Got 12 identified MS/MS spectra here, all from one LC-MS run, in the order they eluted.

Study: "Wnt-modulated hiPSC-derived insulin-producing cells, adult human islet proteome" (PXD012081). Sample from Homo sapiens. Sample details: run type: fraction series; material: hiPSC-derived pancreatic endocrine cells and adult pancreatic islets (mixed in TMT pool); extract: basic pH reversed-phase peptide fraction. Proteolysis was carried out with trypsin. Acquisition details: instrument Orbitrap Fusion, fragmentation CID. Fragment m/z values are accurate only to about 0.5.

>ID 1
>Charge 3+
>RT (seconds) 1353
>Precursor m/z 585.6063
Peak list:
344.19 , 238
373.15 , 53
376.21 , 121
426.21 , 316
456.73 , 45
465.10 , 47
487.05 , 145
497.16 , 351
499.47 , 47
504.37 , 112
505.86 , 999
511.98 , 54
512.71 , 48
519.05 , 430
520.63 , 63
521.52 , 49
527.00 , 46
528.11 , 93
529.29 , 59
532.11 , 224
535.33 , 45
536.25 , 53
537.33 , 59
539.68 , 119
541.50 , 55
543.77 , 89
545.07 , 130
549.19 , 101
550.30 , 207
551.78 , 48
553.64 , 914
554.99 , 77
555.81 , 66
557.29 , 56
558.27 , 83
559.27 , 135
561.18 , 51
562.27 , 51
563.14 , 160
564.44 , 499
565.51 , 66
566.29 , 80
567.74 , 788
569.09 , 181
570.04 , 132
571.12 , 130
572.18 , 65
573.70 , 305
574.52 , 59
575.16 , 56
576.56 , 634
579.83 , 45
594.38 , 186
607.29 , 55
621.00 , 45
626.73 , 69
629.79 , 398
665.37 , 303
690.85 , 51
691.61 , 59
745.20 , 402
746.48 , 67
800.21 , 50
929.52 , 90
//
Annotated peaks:
y(4): 426.21
y(5) +A: 497.16
y(11)^2: 564.44
b(7): 929.52
b(9)^2 +EE: 594.38
b(10)^2 +A: 629.79
b(11)^2 +A: 665.37
y(6)-H2O: 550.30
Putative peptide: (tmt)-GPDEDGEEEAAPGPR - 90%
Error: +0.7 ppm | Explained intensity: 22% | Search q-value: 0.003 | Species: Homo sapiens | Stretches of unproven order: G1-E4, D5-E7, P12-R15

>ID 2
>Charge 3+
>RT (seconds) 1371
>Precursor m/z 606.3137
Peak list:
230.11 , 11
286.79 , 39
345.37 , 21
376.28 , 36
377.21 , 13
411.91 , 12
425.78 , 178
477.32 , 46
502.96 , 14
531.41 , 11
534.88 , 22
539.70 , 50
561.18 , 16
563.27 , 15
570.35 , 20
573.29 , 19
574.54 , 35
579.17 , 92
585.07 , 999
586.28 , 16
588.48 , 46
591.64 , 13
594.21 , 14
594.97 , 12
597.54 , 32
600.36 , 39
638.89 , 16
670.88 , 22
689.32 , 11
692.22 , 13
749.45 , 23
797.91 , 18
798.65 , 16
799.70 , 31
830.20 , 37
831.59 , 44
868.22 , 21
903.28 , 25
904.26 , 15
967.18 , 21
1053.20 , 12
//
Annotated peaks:
y(1) +K(tmt): 376.28
y(2) +T: 477.32
y(5) +GSQ: 749.45
b(3)^2 +(tmt)-ARD: 286.79
b(5)^2 +YD: 425.78
b(7)^2 +AM(ox): 534.88
b(10)^2 +GSQ: 670.88
y(3)-NH3: 588.48
parent-H2O^3: 600.36
y(1) iso1: 377.21
Putative peptide: (tmt)-ARDYDAM(ox)GSQTK(tmt) - 99%
Error: +0.1 ppm | Explained intensity: 22% | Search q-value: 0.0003 | Species: Homo sapiens | Stretches of unproven order: A1-D3, Y4-D5, A6-M7, G8-Q10

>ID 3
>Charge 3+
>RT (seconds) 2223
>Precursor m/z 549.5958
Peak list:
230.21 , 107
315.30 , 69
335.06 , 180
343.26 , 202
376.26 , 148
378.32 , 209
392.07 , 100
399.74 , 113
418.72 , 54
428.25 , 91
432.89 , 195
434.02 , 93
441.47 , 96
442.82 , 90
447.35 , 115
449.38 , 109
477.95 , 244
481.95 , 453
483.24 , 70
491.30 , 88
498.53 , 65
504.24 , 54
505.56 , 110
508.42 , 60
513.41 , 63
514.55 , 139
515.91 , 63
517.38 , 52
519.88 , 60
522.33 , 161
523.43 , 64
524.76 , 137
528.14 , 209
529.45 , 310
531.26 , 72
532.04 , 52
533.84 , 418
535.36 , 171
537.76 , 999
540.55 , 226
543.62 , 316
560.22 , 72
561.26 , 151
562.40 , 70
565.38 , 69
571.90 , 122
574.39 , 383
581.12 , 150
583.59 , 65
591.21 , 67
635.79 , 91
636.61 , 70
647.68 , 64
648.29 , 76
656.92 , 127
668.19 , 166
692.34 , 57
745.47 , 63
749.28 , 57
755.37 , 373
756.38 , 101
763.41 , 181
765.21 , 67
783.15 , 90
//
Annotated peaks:
y(2) +C(cam)R: 335.06
y(3) +M(ox): 481.95
y(4) +V: 581.12
y(5) +S: 668.19
y(6) +D: 783.15
y(6)^2: 392.07
y(7)^2 +T: 442.82
b(2) +(tmt)-VV: 428.25
b(3) +Y: 591.21
b(4) +G: 648.29
b(5) +D: 763.41
b(6)^2 +T: 432.89
b(8)^2 +DS: 533.84
b(10)^2 +VM(ox): 656.92
b(9)-H2O^2: 574.39
parent-H2O^3: 543.62
Putative peptide: (tmt)-VVYGDTDSVM(ox)C(cam)R - 99%
Error: +0.8 ppm | Explained intensity: 33% | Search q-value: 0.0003 | Species: Homo sapiens | Stretches of unproven order: V1-V2, C11-R12

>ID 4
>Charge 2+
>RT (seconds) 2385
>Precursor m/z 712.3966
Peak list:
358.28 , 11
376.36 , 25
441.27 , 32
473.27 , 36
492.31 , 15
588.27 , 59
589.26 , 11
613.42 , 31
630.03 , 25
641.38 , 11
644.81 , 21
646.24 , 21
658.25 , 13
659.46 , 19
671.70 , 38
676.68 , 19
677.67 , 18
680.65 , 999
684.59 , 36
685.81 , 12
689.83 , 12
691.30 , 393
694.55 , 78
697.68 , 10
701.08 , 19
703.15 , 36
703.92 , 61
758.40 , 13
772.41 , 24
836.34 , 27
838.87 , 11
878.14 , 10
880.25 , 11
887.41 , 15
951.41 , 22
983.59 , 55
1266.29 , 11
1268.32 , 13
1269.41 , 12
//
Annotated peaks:
y(1) +K(tmt): 376.36
y(5): 836.34
y(6) +D: 951.41
b(2) +(tmt)-QD: 473.27
b(3) +D: 588.27
b(3) iso1: 589.26
Putative peptide: (tmt)-QDDLM(ox)TVK(tmt) - 90%
Error: -0.5 ppm | Explained intensity: 8% | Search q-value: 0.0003 | Species: Homo sapiens | Stretches of unproven order: Q1-D2, L4-V7

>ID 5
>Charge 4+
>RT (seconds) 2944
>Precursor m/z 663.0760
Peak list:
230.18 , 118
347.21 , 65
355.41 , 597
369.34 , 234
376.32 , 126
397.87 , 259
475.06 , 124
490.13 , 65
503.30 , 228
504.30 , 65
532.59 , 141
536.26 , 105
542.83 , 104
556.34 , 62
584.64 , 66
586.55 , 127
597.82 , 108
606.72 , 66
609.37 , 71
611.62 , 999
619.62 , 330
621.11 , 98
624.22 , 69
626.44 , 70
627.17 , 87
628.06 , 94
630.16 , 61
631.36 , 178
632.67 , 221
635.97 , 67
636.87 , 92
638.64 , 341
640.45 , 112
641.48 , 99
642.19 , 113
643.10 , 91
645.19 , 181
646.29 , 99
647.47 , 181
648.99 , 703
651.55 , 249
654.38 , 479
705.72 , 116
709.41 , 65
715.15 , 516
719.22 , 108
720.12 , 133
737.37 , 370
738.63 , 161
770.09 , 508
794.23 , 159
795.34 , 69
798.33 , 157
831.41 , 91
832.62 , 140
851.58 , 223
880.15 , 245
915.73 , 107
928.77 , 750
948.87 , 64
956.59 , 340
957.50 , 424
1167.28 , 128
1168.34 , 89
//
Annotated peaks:
y(1) +K(tmt): 376.32
y(2) +C(cam): 536.26
y(8)^2: 611.62
y(11)^2 +TTD: 770.09
y(12)^2 +Y: 851.58
y(13)^2 +G: 880.15
y(14)^2 +P: 928.77
y(14)^3: 619.62
y(15)^2 +G: 956.59
y(15)^3: 638.64
b(2) +(tmt)-IC(cam): 503.30
b(4) +PH: 737.37
b(4)^2: 369.34
b(5) +G: 794.23
b(5)^2: 397.87
b(8)^2 +PGY: 556.34
b(9)^2 +T: 606.72
b(11)^2 +TD: 715.15
b(14)^3 +GRD: 586.55
b(15)^3 +I: 624.22
b(9)-H2O^2: 597.82
a(4): 709.41
b(11)-H2O^2 or b(17)^3: 705.72
y(10)^2 or b(4)-H2O: 719.22
b(2) iso1: 504.30
b(5) iso1: 795.34
Putative peptide: (tmt)-IC(cam)PHGPGYTTDGRDIDEC(cam)K(tmt) - 99%
Error: +0.8 ppm | Explained intensity: 52% | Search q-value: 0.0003 | Species: Homo sapiens | Stretches of unproven order: I1-C2, P3-H4, T10-D11, G12-D14, D16-E17

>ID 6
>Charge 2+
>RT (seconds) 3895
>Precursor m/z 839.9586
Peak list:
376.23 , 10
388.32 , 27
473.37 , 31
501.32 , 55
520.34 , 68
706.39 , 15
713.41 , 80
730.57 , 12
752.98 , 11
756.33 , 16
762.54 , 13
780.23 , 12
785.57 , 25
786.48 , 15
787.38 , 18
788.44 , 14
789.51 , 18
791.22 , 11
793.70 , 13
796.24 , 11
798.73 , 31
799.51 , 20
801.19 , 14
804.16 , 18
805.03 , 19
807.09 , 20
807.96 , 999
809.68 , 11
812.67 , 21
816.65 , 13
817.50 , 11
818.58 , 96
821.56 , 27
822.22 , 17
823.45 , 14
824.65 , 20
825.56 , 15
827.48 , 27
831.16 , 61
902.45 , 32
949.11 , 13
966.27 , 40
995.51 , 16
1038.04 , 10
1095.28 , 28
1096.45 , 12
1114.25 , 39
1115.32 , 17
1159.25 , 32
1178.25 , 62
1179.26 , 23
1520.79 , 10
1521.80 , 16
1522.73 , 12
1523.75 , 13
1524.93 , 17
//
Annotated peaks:
y(3) +SGK(tmt): 520.34
b(2) +(tmt)-GT: 388.32
b(3) +I: 501.32
b(5) +PD: 713.41
a(3): 473.37
parent-H2O^2: 831.16
Putative peptide: (tmt)-GTIPDM(ox)IADSGK(tmt) - 99%
Error: +0.8 ppm | Explained intensity: 14% | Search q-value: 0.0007 | Species: Homo sapiens | Stretches of unproven order: G1-T2, P4-D5, M6-D9, S10-K12

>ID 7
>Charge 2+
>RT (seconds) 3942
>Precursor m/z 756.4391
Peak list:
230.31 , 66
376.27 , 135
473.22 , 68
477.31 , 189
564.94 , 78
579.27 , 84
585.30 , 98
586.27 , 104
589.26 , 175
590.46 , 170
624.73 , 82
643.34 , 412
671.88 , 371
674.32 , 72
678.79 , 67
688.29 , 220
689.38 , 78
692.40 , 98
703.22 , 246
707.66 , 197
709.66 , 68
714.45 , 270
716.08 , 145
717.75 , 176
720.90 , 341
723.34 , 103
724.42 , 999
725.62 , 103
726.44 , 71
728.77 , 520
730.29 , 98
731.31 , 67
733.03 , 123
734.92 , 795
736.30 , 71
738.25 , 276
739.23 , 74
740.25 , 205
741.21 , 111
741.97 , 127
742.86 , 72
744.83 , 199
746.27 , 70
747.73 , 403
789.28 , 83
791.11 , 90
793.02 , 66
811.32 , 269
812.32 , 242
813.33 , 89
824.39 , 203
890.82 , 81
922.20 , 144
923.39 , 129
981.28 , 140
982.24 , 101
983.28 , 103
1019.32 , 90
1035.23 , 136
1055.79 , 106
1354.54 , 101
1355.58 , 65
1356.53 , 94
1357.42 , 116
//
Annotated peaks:
y(1) +K(tmt): 376.27
y(2) +T: 477.31
y(5) +AYI: 824.39
b(3) +(tmt)-ETE: 589.26
b(4) +V: 688.29
y(4)-NH3: 736.30
parent-H2O^2: 747.73
b(4) iso1: 689.38
Putative peptide: (tmt)-ETEVAYITK(tmt) - 90%
Error: -0.8 ppm | Explained intensity: 13% | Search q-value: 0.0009 | Species: Homo sapiens | Stretches of unproven order: E1-E3, A5-I7

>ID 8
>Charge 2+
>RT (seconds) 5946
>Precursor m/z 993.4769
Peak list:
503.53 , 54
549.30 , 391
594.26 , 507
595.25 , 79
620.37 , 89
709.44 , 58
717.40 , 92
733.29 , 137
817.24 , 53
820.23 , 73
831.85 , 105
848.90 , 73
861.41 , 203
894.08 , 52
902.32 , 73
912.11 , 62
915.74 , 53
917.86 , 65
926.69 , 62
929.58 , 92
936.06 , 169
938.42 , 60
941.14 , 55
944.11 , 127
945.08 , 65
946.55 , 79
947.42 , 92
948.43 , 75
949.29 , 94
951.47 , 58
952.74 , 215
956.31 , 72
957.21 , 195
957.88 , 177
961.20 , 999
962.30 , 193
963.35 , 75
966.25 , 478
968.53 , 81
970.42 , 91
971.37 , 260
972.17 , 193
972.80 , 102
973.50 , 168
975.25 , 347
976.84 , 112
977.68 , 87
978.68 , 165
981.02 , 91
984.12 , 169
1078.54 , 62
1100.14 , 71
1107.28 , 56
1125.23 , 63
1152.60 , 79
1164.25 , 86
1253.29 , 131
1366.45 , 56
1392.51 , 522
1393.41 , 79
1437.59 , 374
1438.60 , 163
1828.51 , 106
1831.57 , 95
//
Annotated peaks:
y(6): 594.26
y(7) +D: 709.44
y(11): 1125.23
y(12) +Q: 1253.29
y(13) +L: 1366.45
y(14) +A: 1437.59
b(3) +(tmt)-GFD: 549.30
b(4) +A: 620.37
b(5) +L: 733.29
b(6) +Q: 861.41
b(11): 1392.51
y(11)-H2O: 1107.28
b(7)-NH3: 973.50
y(6) iso1: 595.25
b(11) iso1: 1393.41
y(14) iso1: 1438.60
Putative peptide: (tmt)-GFDALQESSLDSGMSGR - 90%
Error: +1.5 ppm | Explained intensity: 33% | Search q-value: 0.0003 | Species: Homo sapiens | Stretches of unproven order: G1-D3, E7-L10, S12-R17

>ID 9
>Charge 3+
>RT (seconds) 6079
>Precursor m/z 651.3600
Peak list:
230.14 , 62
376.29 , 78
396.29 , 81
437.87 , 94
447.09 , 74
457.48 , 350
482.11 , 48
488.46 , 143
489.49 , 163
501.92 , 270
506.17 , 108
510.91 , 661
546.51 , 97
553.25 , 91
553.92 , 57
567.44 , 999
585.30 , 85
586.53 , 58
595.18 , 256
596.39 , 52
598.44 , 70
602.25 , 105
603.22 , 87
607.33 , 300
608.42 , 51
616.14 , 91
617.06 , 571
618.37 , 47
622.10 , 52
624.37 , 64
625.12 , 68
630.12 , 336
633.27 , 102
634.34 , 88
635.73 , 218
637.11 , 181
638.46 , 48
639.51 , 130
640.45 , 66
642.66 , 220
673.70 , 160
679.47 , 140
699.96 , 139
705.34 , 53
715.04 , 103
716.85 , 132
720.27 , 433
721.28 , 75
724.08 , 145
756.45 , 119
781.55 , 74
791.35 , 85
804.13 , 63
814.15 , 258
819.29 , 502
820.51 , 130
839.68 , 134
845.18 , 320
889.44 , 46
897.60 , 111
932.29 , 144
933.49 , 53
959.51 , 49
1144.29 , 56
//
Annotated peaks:
y(4): 506.17
y(5) +T: 607.33
y(6) +I: 720.27
y(7) +V: 819.29
y(8) +I: 932.29
y(12)^2: 679.47
b(2) +(tmt)-DH: 482.11
b(3) +L: 595.18
b(5) +PV: 791.35
b(5)^2: 396.29
b(7)^2 +TQ: 510.91
b(8)^2 +I: 567.44
b(9)^2 +V: 617.06
b(10)^2 +I: 673.70
b(11)^2 +T: 724.08
b(12)^2 +D: 781.55
b(14)^2 +TD: 889.44
b(11)-H2O^2: 715.04
y(5) iso1: 608.42
y(6) iso1: 721.28
Putative peptide: (tmt)-DHLPVTQIVITDTDR - 99%
Error: +0.2 ppm | Explained intensity: 49% | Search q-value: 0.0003 | Species: Homo sapiens | Stretches of unproven order: D1-H2, P4-V5, T6-Q7, T13-D14

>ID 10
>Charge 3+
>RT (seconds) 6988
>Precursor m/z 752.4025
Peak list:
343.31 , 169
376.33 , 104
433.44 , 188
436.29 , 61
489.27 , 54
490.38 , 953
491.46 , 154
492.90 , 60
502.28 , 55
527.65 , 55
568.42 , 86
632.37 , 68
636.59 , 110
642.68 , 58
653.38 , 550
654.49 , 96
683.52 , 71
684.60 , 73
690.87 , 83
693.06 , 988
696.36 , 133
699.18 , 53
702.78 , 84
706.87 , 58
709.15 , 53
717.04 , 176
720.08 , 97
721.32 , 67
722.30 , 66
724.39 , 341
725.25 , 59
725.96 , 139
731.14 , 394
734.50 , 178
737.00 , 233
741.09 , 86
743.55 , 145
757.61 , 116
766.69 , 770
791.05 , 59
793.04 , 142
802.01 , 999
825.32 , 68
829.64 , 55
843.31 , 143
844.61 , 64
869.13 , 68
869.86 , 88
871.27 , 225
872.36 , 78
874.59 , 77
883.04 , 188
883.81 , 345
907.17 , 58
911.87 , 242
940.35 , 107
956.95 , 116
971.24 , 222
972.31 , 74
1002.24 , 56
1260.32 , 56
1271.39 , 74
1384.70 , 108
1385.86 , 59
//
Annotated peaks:
y(1) +K(tmt): 376.33
y(2) +G: 433.44
y(3) +G: 490.38
y(4) +Y: 653.38
y(5) +A: 724.39
y(6) +M(ox): 871.27
y(6)^2: 436.29
y(7)^2 +L: 492.90
y(10)^2 +GDQ: 642.68
y(11)^2 +Q: 706.87
y(13)^2 +QF: 844.61
y(15)^2 +PQ: 956.95
b(1) +(tmt)-L: 343.31
b(3) +PQ: 568.42
b(4) +Q: 696.36
b(5) +F: 843.31
b(9)^2: 636.59
b(10) +L: 1384.70
b(10)^2: 693.06
b(11)^2 +M(ox): 766.69
b(12)^2 +A: 802.01
b(13)^2 +Y: 883.81
b(14)^2 +G: 911.87
b(15)^2 +G: 940.35
b(11)-H2O^2: 757.61
b(12)-H2O^2: 793.04
b(13)-H2O^2: 874.59
y(3) iso1: 491.46
y(4) iso1: 654.49
y(5) iso1: 725.25
y(6) iso1: 872.36
b(10) iso1: 1385.86
Putative peptide: (tmt)-LPQQFQGDQLM(ox)AYGGK(tmt) - 99%
Error: +1.5 ppm | Explained intensity: 70% | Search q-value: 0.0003 | Species: Homo sapiens | Stretches of unproven order: P2-Q3, G7-Q9

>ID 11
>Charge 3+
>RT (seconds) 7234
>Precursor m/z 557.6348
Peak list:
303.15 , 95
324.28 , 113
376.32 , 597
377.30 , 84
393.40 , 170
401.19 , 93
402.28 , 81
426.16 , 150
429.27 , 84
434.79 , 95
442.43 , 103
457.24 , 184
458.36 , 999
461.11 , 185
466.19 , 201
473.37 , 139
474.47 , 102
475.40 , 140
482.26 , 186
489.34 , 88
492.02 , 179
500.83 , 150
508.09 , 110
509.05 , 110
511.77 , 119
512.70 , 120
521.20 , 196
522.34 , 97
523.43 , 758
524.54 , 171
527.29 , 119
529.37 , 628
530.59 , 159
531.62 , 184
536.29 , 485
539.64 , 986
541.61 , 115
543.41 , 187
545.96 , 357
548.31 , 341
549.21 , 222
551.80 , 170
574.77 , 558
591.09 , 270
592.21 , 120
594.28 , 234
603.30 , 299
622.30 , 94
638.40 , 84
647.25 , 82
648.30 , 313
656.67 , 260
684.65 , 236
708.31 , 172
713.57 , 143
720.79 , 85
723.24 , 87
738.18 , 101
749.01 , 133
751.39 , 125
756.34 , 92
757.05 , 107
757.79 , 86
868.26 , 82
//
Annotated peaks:
y(3) +GAR: 303.15
y(4) +Y: 466.19
y(5) +Q: 594.28
y(6) +N: 708.31
y(7) +C(cam): 868.26
y(7)^2: 434.79
b(2) +(tmt)-VL: 442.43
b(6)^2: 482.26
b(7)^2 +N: 539.64
b(8)^2 +Q: 603.30
b(10)^2 +YG: 713.57
b(11)^2 +A: 749.01
b(4)-H2O: 638.40
parent-H2O^3: 551.80
Putative peptide: (tmt)-VLLTFC(cam)NQYGAR - 90%
Error: +0.8 ppm | Explained intensity: 22% | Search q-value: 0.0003 | Species: Homo sapiens | Stretches of unproven order: V1-L2, L3-F5

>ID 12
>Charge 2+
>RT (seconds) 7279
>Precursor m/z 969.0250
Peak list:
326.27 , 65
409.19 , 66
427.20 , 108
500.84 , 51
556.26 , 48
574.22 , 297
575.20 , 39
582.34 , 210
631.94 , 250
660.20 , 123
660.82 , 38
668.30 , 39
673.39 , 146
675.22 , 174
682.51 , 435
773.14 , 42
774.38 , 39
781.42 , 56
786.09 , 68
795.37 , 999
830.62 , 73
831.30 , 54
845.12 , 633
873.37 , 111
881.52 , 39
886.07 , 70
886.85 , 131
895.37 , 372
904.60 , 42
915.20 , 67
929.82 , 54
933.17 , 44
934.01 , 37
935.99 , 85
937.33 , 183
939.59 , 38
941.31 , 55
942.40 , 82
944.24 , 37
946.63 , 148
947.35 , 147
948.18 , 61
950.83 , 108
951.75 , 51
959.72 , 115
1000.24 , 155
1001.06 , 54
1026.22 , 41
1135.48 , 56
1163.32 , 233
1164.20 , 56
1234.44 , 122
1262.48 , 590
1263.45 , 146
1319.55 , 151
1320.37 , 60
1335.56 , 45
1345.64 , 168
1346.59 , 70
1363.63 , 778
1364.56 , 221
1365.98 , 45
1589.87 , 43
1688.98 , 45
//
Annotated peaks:
y(5): 574.22
y(6) +T: 675.22
y(8) +YV: 937.33
b(4): 673.39
b(7) +LTL: 1000.24
b(8) +Y: 1163.32
b(8)^2: 582.34
b(9) +V: 1262.48
b(9)^2: 631.94
b(10) +T: 1363.63
b(10)^2: 682.51
b(12) +PE: 1589.87
b(12)^2: 795.37
b(13) +V: 1688.98
b(13)^2: 845.12
b(14)^2 +T: 895.37
y(5)-H2O: 556.26
b(10)-H2O: 1345.64
a(8): 1135.48
parent-H2O^2: 959.72
y(5) iso1: 575.20
b(7) iso1: 1001.06
b(8) iso1: 1164.20
b(9) iso1: 1263.45
b(10) iso1: 1364.56
Putative peptide: (tmt)-GRETLTLYVTPEVTE - 99%
Error: -0.1 ppm | Explained intensity: 70% | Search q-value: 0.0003 | Species: Homo sapiens | Stretches of unproven order: G1-T4, L5-L7, P11-E12